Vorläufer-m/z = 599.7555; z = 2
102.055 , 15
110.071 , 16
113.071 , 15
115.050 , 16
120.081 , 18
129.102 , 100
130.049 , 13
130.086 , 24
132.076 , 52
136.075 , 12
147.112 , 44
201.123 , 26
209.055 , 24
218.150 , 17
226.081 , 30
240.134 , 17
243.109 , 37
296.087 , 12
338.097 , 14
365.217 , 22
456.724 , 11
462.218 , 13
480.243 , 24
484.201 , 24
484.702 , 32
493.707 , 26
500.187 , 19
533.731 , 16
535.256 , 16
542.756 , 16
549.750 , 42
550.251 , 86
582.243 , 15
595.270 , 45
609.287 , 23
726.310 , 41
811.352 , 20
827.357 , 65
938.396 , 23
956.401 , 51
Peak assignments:
147.112 → y1 +K
218.150 → y2 +A
365.217 → y3 +F
480.243 → y4 +D
595.270 → y5 +D
726.310 → y6 +M
827.357 → y7 +T
956.401 → y8 +E
243.109 → b2 +NQ
129.102 → y1-H2O
130.086 → y1-NH3
201.123 → y2-NH3
938.396 → y8-H2O
533.731 → y9-H2O^2
226.081 → b2-NH3
102.055 → E immonium
120.081 → F immonium
Candidate: NQETMDDFAK, 99%
Elemental formula: C49H75N13O20S
Precursor mass error: -0.6 ppm
Intensity explained: 53%
Bond coverage: 8 of 9
Species: Blautia producta

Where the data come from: Source species: Blautia producta ATCC 27340 = DSM 2950. Recorded for this sample: strain: DSM 2950; genome: CP039126; material: cells; time: exponential phase; medium: YCFA; extract: low-molecular-weight fraction, basic depletion (ACN/TEAB). enzyme=trypsin. Fragmentation mode: HCD.